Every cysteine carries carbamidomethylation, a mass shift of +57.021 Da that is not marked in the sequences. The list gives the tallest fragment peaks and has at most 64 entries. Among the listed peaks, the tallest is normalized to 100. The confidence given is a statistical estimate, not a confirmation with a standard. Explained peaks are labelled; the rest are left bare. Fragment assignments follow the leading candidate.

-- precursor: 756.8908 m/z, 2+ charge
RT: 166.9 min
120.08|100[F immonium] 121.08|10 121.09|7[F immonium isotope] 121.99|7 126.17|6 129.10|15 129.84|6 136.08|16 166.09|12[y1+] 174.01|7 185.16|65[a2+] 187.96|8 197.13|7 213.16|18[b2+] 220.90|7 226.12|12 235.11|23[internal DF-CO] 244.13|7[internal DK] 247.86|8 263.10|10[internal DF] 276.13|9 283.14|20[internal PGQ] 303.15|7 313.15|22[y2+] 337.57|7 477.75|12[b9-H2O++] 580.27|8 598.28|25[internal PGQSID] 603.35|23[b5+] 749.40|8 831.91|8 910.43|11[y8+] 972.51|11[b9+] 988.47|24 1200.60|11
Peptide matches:
#1 LVDKFPGQSIDFF (strong)
Molecular formula: C73H105N15O20
Monoisotopic mass: 1511.7660 Da
Bond coverage: 5 of 12
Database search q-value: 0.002
Source protein: Ribulose bisphosphate carboxylase/oxygenase activase, chloroplastic (LOC112290569, A9RES5)
Termini: one end was not made by the enzyme

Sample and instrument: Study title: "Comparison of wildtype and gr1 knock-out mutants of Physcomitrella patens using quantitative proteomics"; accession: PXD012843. Sample: Physcomitrium patens. Cleavage enzyme: trypsin. The measurements used Q Exactive as the mass spectrometer and HCD for fragmentation.